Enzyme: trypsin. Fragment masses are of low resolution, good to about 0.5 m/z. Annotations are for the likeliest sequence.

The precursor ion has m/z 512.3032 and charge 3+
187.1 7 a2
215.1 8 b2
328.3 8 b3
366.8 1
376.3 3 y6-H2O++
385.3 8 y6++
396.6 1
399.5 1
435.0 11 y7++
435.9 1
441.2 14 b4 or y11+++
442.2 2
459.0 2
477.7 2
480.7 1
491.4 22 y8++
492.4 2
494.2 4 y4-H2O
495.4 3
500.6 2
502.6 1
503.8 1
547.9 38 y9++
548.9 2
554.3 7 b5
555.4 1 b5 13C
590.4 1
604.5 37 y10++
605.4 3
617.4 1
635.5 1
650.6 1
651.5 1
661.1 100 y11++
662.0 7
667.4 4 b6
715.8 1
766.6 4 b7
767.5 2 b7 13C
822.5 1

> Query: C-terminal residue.
Residue: arginine (R).

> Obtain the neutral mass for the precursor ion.
1533.888 Da, from (m/z − 1.00728) × 3.

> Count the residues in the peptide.
Residue count: 13.

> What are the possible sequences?
DVLLLLVEQHLSR (secure)

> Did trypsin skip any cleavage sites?
Count: 0.

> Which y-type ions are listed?
y6, y7, y8, y9, y10 and y11.